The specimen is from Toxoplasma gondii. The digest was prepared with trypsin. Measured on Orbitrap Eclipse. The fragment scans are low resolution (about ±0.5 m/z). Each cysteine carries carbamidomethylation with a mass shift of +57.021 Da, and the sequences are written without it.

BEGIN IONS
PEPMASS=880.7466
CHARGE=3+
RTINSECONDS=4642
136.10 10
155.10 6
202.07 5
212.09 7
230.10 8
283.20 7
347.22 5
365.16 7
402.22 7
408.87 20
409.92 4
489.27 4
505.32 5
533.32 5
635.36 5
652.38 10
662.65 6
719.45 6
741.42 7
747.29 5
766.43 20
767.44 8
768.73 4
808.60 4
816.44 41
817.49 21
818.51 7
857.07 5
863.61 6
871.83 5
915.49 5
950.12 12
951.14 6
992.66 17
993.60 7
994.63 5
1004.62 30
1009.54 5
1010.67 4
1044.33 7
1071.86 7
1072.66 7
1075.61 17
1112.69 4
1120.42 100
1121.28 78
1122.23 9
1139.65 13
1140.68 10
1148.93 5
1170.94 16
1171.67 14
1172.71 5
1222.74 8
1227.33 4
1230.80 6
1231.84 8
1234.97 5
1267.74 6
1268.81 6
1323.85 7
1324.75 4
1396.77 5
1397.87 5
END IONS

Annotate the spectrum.
533.32: y5 | 719.45: y7 | 816.44: y8 | 408.87: y8 2+ | 915.49: y9 | 1044.33: y10 | 950.12: y16 2+ | 1120.42: y19 2+ | 1170.94: y20 2+ | 402.22: b4 | 863.61: b14 2+ | 155.10: b2-H2O | 283.20: b3-H2O | 817.49: y8 M+1

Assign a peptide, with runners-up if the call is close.
1. ATQTPGWWRPNDWEVPGEEATGR, 99%

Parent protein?
Leucine rich repeat-containing protein (TGME49_283860, S8GQV9), residues 456 to 478.

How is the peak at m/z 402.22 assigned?
The peak at m/z 402.22 is the ion b4, which here means the first 4 residues (ATQT), charge 1+.

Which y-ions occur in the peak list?
y5, y7, y8, y9, y10, y16, y19 and y20.

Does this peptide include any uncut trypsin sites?
None were missed.